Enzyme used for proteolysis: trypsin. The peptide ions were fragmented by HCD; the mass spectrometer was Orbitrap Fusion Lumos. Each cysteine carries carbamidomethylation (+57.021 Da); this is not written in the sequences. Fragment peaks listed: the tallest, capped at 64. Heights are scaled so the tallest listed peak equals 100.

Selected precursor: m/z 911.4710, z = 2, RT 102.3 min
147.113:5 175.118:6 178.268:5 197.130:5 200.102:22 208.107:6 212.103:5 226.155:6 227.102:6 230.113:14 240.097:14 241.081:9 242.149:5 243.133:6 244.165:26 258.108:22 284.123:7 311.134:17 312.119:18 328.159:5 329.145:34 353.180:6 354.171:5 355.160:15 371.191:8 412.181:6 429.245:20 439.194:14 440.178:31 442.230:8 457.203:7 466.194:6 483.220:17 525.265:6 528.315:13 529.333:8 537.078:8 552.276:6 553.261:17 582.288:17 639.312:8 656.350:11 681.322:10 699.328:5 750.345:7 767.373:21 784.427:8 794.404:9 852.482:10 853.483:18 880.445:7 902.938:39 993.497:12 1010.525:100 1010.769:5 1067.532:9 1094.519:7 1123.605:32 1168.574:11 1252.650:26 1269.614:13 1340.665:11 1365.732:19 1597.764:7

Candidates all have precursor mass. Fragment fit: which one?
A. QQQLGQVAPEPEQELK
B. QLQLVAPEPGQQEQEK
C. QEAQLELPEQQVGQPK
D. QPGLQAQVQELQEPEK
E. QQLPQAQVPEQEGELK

C
The b and y ions that match come to 1 for A, 2 for B, 13 for C, 1 for D and 2 for E.

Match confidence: secure, 99%
Annotation: [(147.113, "y1"), (200.102, "internal-AQ"), (226.155, "y2-H2O"), (227.102, "internal-PE"), (230.113, "a2"), (240.097, "b2-H2O"), (241.081, "b2-NH3"), (242.149, "internal-QL"), (243.133, "internal-LE"), (244.165, "y2"), (258.108, "b2"), (311.134, "b3-H2O"), (312.119, "b3-NH3"), (329.145, "b3"), (353.180, "internal-QLE-H2O"), (355.160, "internal-PEQ"), (371.191, "internal-QLE"), (429.245, "y4"), (439.194, "b4-H2O"), (440.178, "b4-NH3"), (442.230, "internal-EAQL"), (457.203, "b4"), (483.220, "internal-PEQQ"), (528.315, "y5"), (552.276, "b5-H2O"), (553.261, "b5-NH3"), (582.288, "internal-PEQQV"), (639.312, "internal-PEQQVG"), (681.322, "b6-H2O"), (699.328, "b6"), (784.427, "y7"), (794.404, "b7-H2O"), (993.497, "y9-NH3"), (1010.525, "y9"), (1123.605, "y10"), (1252.650, "y11"), (1365.732, "y12")]